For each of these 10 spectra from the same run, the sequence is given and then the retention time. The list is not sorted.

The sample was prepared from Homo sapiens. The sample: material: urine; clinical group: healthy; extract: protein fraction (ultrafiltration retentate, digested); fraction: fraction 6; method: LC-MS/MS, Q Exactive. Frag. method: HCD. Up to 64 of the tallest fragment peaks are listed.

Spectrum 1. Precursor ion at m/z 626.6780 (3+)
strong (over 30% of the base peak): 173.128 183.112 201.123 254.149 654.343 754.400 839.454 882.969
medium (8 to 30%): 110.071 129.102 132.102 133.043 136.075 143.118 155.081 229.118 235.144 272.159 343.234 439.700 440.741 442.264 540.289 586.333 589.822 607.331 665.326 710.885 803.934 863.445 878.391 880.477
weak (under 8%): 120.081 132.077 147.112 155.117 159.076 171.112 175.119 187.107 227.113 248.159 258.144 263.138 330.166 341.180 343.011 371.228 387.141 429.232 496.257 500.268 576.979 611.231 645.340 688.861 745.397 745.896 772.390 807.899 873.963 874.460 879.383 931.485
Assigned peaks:
m/z 175.119: y1+ +R
m/z 880.477: y8+
m/z 440.741: y8++
m/z 540.289: y10++ +AQ
m/z 589.822: y11++ +V
m/z 654.343: y12++ +E
m/z 710.885: y13++ +L
m/z 754.400: y14++ +S
m/z 839.454: y16++ +AV
m/z 882.969: y17++ +S
m/z 201.123: b2+ +IS
m/z 272.159: b3+ +A
m/z 371.228: b4+ +V
m/z 803.934: b16++
m/z 863.445: y8-NH3+
m/z 496.257: y9-NH3++
m/z 645.340: y12-H2O++
m/z 745.397: y14-H2O++
m/z 873.963: y17-H2O++
m/z 874.460: y17-NH3++
m/z 183.112: b2-H2O+
m/z 254.149: b3-H2O+
m/z 173.128: a2+
m/z 343.234: a4+
m/z 143.118: internal AV-CO
m/z 155.081: internal PG
m/z 159.076: internal SA
m/z 171.112: internal AV
m/z 187.107: internal VS
m/z 229.118: internal EV
m/z 258.144: internal SAV
m/z 330.166: internal SLE
m/z 429.232: internal VSLE
m/z 745.896: y14-H2O++ isotope
Hits:
  ISAVSLEVAQPGPSNRPR - secure, 99%
Eluted at 26.6 min

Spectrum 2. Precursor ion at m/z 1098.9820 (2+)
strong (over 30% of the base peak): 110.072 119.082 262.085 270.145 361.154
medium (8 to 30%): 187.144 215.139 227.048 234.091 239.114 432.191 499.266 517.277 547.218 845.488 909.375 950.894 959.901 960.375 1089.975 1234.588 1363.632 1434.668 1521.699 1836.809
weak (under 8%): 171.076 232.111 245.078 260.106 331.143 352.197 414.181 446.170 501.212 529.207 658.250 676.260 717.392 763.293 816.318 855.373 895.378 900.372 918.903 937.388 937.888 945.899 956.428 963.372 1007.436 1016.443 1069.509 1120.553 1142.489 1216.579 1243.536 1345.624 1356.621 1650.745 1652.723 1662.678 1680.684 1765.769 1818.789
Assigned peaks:
m/z 517.277: y4+
m/z 717.392: y6+ +SL
m/z 845.488: y7+ +K
m/z 1120.553: y9+ +C(+57.02)D
m/z 1234.588: y10+ +N
m/z 1363.632: y11+ +E
m/z 1434.668: y12+ +A
m/z 1521.699: y13+ +S
m/z 1650.745: y14+ +E
m/z 1765.769: y15+ +D
m/z 1836.809: y16+ +A
m/z 918.903: y16++
m/z 262.085: b2+ +TC(+57.02)
m/z 361.154: b3+ +V
m/z 432.191: b4+ +A
m/z 547.218: b5+ +D
m/z 676.260: b6+ +E
m/z 763.293: b7+ +S
m/z 963.372: b9+ +AE
m/z 1680.684: b15+
m/z 909.375: b16++ +H
m/z 959.901: b17++ +T
m/z 1016.443: b18++ +L
m/z 499.266: y4-H2O+
m/z 1216.579: y10-H2O+
m/z 1345.624: y11-H2O+
m/z 1818.789: y16-H2O+
m/z 414.181: b4-H2O+
m/z 529.207: b5-H2O+
m/z 658.250: b6-H2O+
m/z 816.318: b8-H2O+
m/z 1662.678: b15-H2O+
m/z 900.372: b16-H2O++
m/z 950.894: b17-H2O++
m/z 1007.436: b18-H2O++
m/z 234.091: a2+
m/z 1089.975: p-H2O++
m/z 187.144: internal TL-CO
m/z 215.139: internal TL
m/z 232.111: internal C(+57.02)V-CO
m/z 239.114: internal HT
m/z 245.078: internal DE
m/z 260.106: internal C(+57.02)V
m/z 331.143: internal C(+57.02)VA
m/z 352.197: internal LHT
m/z 446.170: internal C(+57.02)VAD
m/z 110.072: imm. H
Hits:
  TC(+57.02)VADESAENC(+57.02)DKSLHTLF - secure, 99%
Eluted at 31.7 min

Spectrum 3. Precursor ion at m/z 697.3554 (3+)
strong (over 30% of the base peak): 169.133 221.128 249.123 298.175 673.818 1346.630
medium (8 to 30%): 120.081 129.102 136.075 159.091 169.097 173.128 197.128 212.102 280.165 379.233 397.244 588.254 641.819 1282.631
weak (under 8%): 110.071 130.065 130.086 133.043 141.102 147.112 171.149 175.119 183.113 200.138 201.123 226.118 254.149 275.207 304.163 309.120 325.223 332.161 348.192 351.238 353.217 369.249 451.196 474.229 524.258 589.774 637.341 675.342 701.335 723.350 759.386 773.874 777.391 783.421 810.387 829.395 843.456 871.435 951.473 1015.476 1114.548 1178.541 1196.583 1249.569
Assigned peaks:
m/z 175.119: y1+ +R
m/z 304.163: y2+ +E
m/z 451.196: y3+ +M(+15.99)
m/z 588.254: y4+ +H
m/z 701.335: y5+ +I
m/z 829.395: y6+ +Q
m/z 1015.476: y7+ +W
m/z 1178.541: y8+ +Y
m/z 589.774: y8++
m/z 1249.569: y9+ +A
m/z 1346.630: y10+ +P
m/z 673.818: y10++
m/z 723.350: y11++ +V
m/z 773.874: y12++ +T
m/z 249.123: b2+ +TF
m/z 348.192: b3+ +V
m/z 524.258: y4-CH4SO+
m/z 637.341: y5-CH4SO+
m/z 951.473: y7-CH4SO+
m/z 1114.548: y8-CH4SO+
m/z 1282.631: y10-CH4SO+
m/z 641.819: y10-CH4SO++
m/z 221.128: a2+
m/z 141.102: internal PA-CO
m/z 169.097: internal PA
m/z 169.133: internal VP-CO
m/z 173.128: internal VT-CO
m/z 183.113: internal VT-H2O
m/z 197.128: internal VP
m/z 201.123: internal VT
m/z 280.165: internal PVT-H2O
m/z 298.175: internal PVT
m/z 332.161: internal PAY
m/z 397.244: internal VPVT
m/z 759.386: internal PAYWQI
m/z 110.071: imm. H
m/z 120.081: imm. F
m/z 136.075: imm. Y
m/z 159.091: imm. W
Hits:
  TFVPVTVPAYWQIHM(+15.99)ER - secure, 99%
Eluted at 39.3 min

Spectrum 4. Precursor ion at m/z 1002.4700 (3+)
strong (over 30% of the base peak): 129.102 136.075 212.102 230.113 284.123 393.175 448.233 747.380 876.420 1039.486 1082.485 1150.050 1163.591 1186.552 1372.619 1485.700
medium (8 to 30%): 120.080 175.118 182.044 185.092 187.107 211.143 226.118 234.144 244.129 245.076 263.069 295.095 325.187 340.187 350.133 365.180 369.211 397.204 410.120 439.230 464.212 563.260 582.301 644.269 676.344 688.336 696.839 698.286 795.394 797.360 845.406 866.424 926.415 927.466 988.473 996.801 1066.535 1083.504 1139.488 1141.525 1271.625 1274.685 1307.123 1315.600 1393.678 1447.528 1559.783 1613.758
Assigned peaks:
m/z 175.118: y1+ +R
m/z 448.233: y3+ +C(+57.02)L
m/z 563.260: y4+ +D
m/z 676.344: y5+ +L
m/z 747.380: y6+ +A
m/z 876.420: y7+ +E
m/z 1039.486: y8+ +Y
m/z 1186.552: y9+ +F
m/z 1315.600: y10+ +E
m/z 1372.619: y11+ +G
m/z 1485.700: y12+ +L
m/z 1613.758: y13+ +Q
m/z 1150.050: y19++
m/z 1307.123: y22++ +ADK
m/z 230.113: b2+ +(+43.01)-SV
m/z 393.175: b3+ +Y
m/z 464.212: b4+ +A
m/z 696.839: b12++
m/z 1141.525: y19-NH3++
m/z 212.102: b2-H2O+
m/z 365.180: a3+
m/z 996.801: p-NH3+++
m/z 244.129: internal DK
m/z 350.133: internal YAD
m/z 120.080: imm. F
m/z 136.075: imm. Y
Hits:
  (+43.01)-SVYADKPETTKEQLGEFYEALDC(+57.02)LR - probable, 90%
Eluted at 44.6 min

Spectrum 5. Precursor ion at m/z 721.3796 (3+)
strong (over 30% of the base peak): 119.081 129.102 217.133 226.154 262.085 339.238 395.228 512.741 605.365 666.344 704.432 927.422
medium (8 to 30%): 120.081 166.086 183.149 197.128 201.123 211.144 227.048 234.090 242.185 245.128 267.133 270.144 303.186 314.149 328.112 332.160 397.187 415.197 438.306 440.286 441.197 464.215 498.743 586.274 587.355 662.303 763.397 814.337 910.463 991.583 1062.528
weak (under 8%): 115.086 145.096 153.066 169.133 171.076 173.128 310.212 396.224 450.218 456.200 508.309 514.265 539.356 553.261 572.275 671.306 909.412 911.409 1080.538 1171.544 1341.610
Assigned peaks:
m/z 166.086: y1+ +F
m/z 267.133: y2+ +T
m/z 395.228: y3+ +K
m/z 508.309: y4+ +L
m/z 605.365: y5+ +P
m/z 303.186: y5++
m/z 704.432: y6+ +V
m/z 991.583: y9+ +STV
m/z 262.085: b2+ +TC(+57.02)
m/z 814.337: b7+
m/z 927.422: b8+ +L
m/z 464.215: b8++
m/z 512.741: b9++ +P
m/z 1171.544: b10+ +F
m/z 586.274: b10++
m/z 587.355: y5-H2O+
m/z 909.412: b8-H2O+
m/z 1341.610: b12-H2O+
m/z 671.306: b12-H2O++
m/z 234.090: a2+
m/z 169.133: internal VP-CO
m/z 173.128: internal TV-CO
m/z 183.149: internal LP-CO
m/z 197.128: internal VP
m/z 201.123: internal TV
m/z 211.144: internal LP
m/z 217.133: internal PF-CO
m/z 226.154: internal PK
m/z 242.185: internal LK
m/z 245.128: internal PF
m/z 310.212: internal VPL
m/z 314.149: internal PFS-H2O
m/z 328.112: internal PDD
m/z 332.160: internal PFS
m/z 339.238: internal PLK
m/z 438.306: internal VPLK
m/z 440.286: internal PLKT
m/z 441.197: internal PDDL
m/z 553.261: internal PKPDD
m/z 666.344: internal PKPDDL
m/z 120.081: imm. F
Hits:
  TC(+57.02)PKPDDLPFSTVVPLKTF - secure, 99%
Eluted at 43.6 min

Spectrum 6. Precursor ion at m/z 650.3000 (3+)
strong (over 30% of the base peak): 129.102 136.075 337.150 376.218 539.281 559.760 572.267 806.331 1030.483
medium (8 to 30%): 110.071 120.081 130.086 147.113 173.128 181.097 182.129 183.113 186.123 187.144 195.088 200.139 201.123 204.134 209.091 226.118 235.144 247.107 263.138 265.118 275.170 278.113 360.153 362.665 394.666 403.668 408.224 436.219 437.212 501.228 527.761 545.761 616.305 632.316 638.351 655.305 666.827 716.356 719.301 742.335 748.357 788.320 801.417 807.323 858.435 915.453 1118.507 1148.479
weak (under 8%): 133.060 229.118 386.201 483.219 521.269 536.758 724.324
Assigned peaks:
m/z 147.113: y1+ +K
m/z 204.134: y2+ +G
m/z 275.170: y3+ +A
m/z 376.218: y4+ +T
m/z 539.281: y5+ +Y
m/z 638.351: y6+ +V
m/z 801.417: y7+ +Y
m/z 858.435: y8+ +G
m/z 915.453: y9+ +G
m/z 1030.483: y10+ +D
m/z 186.123: b2+ +KG
m/z 386.201: b4+ +EA
m/z 501.228: b5+ +D
m/z 572.267: b6+ +A
m/z 719.301: b7+ +M(+15.99)
m/z 360.153: b7++
m/z 806.331: b8+ +S
m/z 403.668: b8++
m/z 1148.479: b12+
m/z 129.102: y1-H2O+
m/z 130.086: y1-NH3+
m/z 521.269: y5-H2O+
m/z 483.219: b5-H2O+
m/z 655.305: b7-CH4SO+
m/z 742.335: b8-CH4SO+
m/z 788.320: b8-H2O+
m/z 394.666: b8-H2O++
m/z 173.128: internal SL-CO
m/z 183.113: internal SL-H2O
m/z 201.123: internal SL
m/z 229.118: internal LD
m/z 235.144: internal YV-CO
m/z 247.107: internal YT-H2O
m/z 263.138: internal YV
m/z 265.118: internal YT
m/z 278.113: internal GGY
m/z 136.075: imm. Y
Hits:
  KGEADAM(+15.99)SLDGGYVYTAGK - probable, 90%
Eluted at 24.5 min

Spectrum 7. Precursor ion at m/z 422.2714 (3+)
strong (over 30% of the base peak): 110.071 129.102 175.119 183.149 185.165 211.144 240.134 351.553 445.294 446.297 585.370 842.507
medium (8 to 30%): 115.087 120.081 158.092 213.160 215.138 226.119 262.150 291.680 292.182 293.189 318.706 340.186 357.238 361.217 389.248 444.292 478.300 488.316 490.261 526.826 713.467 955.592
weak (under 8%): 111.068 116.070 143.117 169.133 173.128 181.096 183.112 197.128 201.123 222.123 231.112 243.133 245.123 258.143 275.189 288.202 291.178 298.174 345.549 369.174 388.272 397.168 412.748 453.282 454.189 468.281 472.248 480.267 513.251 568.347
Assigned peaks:
m/z 175.119: y1+ +R
m/z 288.202: y2+ +L
m/z 389.248: y3+ +T
m/z 488.316: y4+ +V
m/z 585.370: y5+ +P
m/z 293.189: y5++
m/z 713.467: y6+ +K
m/z 357.238: y6++
m/z 842.507: y7+ +E
m/z 955.592: y8+ +L
m/z 478.300: y8++
m/z 526.826: y9++ +P
m/z 351.553: y9+++
m/z 213.160: b2+ +LV
m/z 158.092: y1-NH3+
m/z 568.347: y5-NH3+
m/z 412.748: y7-H2O++
m/z 185.165: a2+
m/z 298.174: internal PVT
m/z 340.186: internal PLE
m/z 468.281: internal PLEK
Hits:
  LVPLEKPVTLR - secure, 99%
Eluted at 27.7 min

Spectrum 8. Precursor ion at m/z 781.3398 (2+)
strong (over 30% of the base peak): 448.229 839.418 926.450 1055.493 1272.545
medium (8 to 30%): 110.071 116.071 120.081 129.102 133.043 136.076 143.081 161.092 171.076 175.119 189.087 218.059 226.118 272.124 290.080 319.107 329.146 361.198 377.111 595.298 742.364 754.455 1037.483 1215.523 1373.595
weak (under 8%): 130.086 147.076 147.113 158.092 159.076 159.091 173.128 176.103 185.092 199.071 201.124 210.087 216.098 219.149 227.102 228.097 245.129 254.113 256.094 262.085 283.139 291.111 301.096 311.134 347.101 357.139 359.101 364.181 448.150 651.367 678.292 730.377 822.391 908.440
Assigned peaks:
m/z 175.119: y1+ +R
m/z 361.198: y2+ +W
m/z 448.229: y3+ +S
m/z 595.298: y4+ +F
m/z 742.364: y5+ +F
m/z 839.418: y6+ +P
m/z 926.450: y7+ +S
m/z 1055.493: y8+ +E
m/z 1215.523: y9+ +C(+57.02)
m/z 1272.545: y10+ +G
m/z 1373.595: y11+ +T
m/z 189.087: b2+ +ST
m/z 158.092: y1-NH3+
m/z 822.391: y6-NH3+
m/z 908.440: y7-H2O+
m/z 1037.483: y8-H2O+
m/z 678.292: y11-H2O++
m/z 171.076: b2-H2O+
m/z 272.124: b3-H2O+
m/z 329.146: b4-H2O+
m/z 161.092: a2+
m/z 159.076: internal TG
m/z 185.092: internal SP
m/z 218.059: internal GC(+57.02)
m/z 245.129: internal PF
m/z 262.085: internal C(+57.02)E-CO
m/z 290.080: internal C(+57.02)E
m/z 301.096: internal TGC(+57.02)-H2O
m/z 319.107: internal TGC(+57.02)
m/z 347.101: internal GC(+57.02)E
m/z 359.101: internal C(+57.02)ES-H2O
m/z 377.111: internal C(+57.02)ES
m/z 448.150: internal TGC(+57.02)E
m/z 120.081: imm. F
m/z 133.043: imm. C(cam)
m/z 159.091: imm. W
Hits:
  STTGC(+57.02)ESPFFSWR - secure, 99%
Eluted at 39.4 min

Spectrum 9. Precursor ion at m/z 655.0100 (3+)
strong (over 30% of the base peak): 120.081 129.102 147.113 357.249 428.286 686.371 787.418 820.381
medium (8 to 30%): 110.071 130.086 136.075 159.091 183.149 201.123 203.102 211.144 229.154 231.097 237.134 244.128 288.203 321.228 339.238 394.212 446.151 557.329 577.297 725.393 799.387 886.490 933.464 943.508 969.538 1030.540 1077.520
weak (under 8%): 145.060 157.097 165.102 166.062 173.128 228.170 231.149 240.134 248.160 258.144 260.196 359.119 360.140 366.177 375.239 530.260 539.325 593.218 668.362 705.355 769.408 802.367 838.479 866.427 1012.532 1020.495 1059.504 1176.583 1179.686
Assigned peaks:
m/z 147.113: y1+ +K
m/z 260.196: y2+ +L
m/z 357.249: y3+ +P
m/z 428.286: y4+ +A
m/z 557.329: y5+ +E
m/z 686.371: y6+ +E
m/z 787.418: y7+ +T
m/z 394.212: y7++
m/z 886.490: y8+ +V
m/z 943.508: y9+ +G
m/z 1030.540: y10+ +S
m/z 228.170: b2+ +KV
m/z 375.239: b3+ +F
m/z 577.297: b5+ +SN(+0.98)
m/z 705.355: b7+ +GA
m/z 820.381: b8+ +D
m/z 933.464: b9+ +L
m/z 1020.495: b10+ +S
m/z 1077.520: b11+ +G
m/z 1176.583: b12+ +V
m/z 129.102: y1-H2O+
m/z 130.086: y1-NH3+
m/z 339.238: y3-H2O+
m/z 668.362: y6-H2O+
m/z 769.408: y7-H2O+
m/z 1012.532: y10-H2O+
m/z 211.144: b2-NH3+
m/z 802.367: b8-H2O+
m/z 1059.504: b11-H2O+
m/z 530.260: b11-H2O++
m/z 145.060: internal SG
m/z 157.097: internal GV
m/z 173.128: internal LS-CO
m/z 201.123: internal LS
m/z 203.102: internal TE-CO
m/z 231.097: internal TE
m/z 240.134: internal LSG-H2O
m/z 244.128: internal SGV
m/z 258.144: internal LSG
m/z 359.119: internal N(+0.98)GAD
m/z 360.140: internal TEE
m/z 120.081: imm. F
Hits:
  KVFSN(+0.98)GADLSGVTEEAPLK - probable, 90%
Eluted at 31.0 min

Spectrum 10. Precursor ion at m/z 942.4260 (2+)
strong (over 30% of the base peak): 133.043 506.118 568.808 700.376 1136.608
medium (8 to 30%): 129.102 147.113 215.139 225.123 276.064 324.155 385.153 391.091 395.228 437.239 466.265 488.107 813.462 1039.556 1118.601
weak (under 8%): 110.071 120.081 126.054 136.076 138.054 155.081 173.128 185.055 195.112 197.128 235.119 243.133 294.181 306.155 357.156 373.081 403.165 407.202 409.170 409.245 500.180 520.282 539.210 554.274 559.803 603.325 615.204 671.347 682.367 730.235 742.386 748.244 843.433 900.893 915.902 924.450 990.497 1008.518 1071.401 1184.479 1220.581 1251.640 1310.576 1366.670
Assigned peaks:
m/z 147.113: y1+ +K
m/z 294.181: y2+ +F
m/z 395.228: y3+ +T
m/z 466.265: y4+ +A
m/z 603.325: y5+ +H
m/z 700.376: y6+ +P
m/z 813.462: y7+ +I
m/z 1039.556: y9+ +PE
m/z 520.282: y9++
m/z 1136.608: y10+ +P
m/z 568.808: y10++
m/z 1251.640: y11+ +D
m/z 1366.670: y12+ +D
m/z 243.133: b2+ +EL
m/z 403.165: b3+ +C(+57.02)
m/z 748.244: b6+ +DDD
m/z 1071.401: b9+ +PPE
m/z 1184.479: b10+ +I
m/z 129.102: y1-H2O+
m/z 682.367: y6-H2O+
m/z 1118.601: y10-H2O+
m/z 559.803: y10-H2O++
m/z 225.123: b2-H2O+
m/z 385.153: b3-H2O+
m/z 500.180: b4-H2O+
m/z 615.204: b5-H2O+
m/z 730.235: b6-H2O+
m/z 215.139: a2+
m/z 195.112: internal PP
m/z 235.119: internal PH
m/z 276.064: internal C(+57.02)D
m/z 306.155: internal PHA
m/z 324.155: internal PPE
m/z 391.091: internal C(+57.02)DD
m/z 407.202: internal PHAT
m/z 437.239: internal PPEI
m/z 506.118: internal C(+57.02)DDD
m/z 554.274: internal PHATF
m/z 671.347: internal PPEIPH
m/z 110.071: imm. H
m/z 120.081: imm. F
m/z 133.043: imm. C(cam)
Hits:
  ELC(+57.02)DDDPPEIPHATFK - secure, 99%
Eluted at 29.1 min